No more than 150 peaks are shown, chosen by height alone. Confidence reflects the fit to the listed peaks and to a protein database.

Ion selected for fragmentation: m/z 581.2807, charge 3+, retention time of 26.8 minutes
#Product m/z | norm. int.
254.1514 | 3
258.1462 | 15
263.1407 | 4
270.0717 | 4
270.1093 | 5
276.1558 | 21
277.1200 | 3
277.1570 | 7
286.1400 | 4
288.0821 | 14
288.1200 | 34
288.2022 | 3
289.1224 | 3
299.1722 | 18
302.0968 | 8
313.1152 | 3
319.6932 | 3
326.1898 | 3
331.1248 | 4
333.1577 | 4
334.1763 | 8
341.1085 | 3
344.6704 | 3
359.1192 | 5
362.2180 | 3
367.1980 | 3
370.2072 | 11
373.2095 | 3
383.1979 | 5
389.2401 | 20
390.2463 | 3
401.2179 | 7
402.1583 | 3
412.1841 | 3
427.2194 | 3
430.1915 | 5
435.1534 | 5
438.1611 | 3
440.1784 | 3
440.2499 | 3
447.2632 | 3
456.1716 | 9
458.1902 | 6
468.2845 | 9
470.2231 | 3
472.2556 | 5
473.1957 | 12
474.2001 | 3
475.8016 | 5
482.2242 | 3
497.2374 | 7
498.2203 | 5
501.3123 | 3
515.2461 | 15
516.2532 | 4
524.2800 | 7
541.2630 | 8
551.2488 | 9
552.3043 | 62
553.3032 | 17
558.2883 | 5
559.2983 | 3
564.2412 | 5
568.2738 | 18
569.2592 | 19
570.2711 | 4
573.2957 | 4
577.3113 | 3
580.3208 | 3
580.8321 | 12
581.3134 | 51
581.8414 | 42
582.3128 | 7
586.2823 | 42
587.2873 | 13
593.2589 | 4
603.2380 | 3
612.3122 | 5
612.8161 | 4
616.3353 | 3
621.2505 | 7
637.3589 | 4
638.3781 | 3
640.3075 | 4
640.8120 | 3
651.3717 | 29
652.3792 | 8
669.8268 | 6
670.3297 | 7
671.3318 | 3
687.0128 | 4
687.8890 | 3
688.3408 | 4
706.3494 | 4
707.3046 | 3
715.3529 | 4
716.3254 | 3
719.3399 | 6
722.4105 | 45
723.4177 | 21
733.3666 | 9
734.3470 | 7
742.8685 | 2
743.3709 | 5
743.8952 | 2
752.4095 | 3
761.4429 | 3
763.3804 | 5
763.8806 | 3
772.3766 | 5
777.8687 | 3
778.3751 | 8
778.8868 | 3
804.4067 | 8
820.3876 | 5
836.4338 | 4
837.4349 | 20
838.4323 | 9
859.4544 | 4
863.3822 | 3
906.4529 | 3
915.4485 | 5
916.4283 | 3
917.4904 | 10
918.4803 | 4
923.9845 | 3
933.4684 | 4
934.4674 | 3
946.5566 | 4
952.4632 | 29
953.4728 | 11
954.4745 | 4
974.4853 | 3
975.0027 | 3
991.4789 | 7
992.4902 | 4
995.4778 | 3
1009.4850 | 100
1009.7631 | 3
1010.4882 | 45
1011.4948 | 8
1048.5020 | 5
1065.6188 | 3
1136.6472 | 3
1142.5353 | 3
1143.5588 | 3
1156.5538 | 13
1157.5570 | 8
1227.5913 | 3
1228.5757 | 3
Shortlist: {"SEALNAFGN(+0.98)DAVYIEK": "99%"}
Chemical formula: C77H116N18O28 | Monoisotopic mass: 1740.8206 Da | Mass error: -0.2 ppm | Matched intensity: 60% | Bonds covered: 12 of 15 | Taxon: Myxococcus xanthus | Observed mass: 1740.820 Da
Peak annotations: 276.1558 = y(2), 389.2401 = y(3), 552.3043 = y(4), 651.3717 = y(5), 326.1898 = y(5)²⁺, 722.4105 = y(6), 837.4349 = y(7), 952.4632 = y(8), 1009.4850 = y(9), 1156.5538 = y(10), 1227.5913 = y(11), 763.3804 = y(14)²⁺, 288.1200 = b(3), 515.2461 = b(5), 586.2823 = b(6), 258.1462 = y(2)-H2O, 991.4789 = y(9)-H2O, 570.2711 = y(10)-NH3²⁺, 270.1093 = b(3)-H2O, 497.2374 = b(5)-H2O, 498.2203 = b(5)-NH3, 568.2738 = b(6)-H2O, 569.2592 = b(6)-NH3, 716.3254 = b(7)-NH3, 558.2883 = a(6), 263.1407 = int(VY), 277.1570 = int(YI), 286.1400 = int(DAV), 288.0821 = int(GN(+0.98)D), 299.1722 = int(ALN), 302.0968 = int(N(+0.98)DA), 333.1577 = int(NAF), 334.1763 = int(AVY), 359.1192 = int(GN(+0.98)DA), 370.2072 = int(ALNA), 435.1534 = int(FGN(+0.98)D), 447.2632 = int(AVYI), 289.1224 = b(3) 13C, 390.2463 = y(3) 13C, 516.2532 = b(5) 13C, 553.3032 = y(4) 13C, 587.2873 = b(6) 13C, 652.3792 = y(5) 13C, 723.4177 = y(6) 13C, 763.8806 = y(14)²⁺ 13C, 838.4323 = y(7) 13C, 953.4728 = y(8) 13C, 954.4745 = y(8) 13C2, 992.4902 = y(9)-H2O 13C, 1010.4882 = y(9) 13C, 1011.4948 = y(9) 13C2, 1157.5570 = y(10) 13C

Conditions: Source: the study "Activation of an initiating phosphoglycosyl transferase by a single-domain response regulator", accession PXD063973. Origin (species): Myxococcus xanthus DK 1622. The study asks how the phosphorylated single-domain response regulator EpsW activates exopolysaccharide biosynthesis in Myxococcus xanthus. It compares whole-cell proteomes of an epsW deletion mutant and wild type, and uses MiniTurbo proximity labelling (mTurbo-EpsW versus an sfGFP-mTurbo control) in wild type, difE and difD difG mutant backgrounds to find EpsW interaction partners. The sample: strain: DK1622 background; material: cells. Proteolytic enzyme: trypsin. Data were collected with HCD fragmentation on Orbitrap Exploris 480.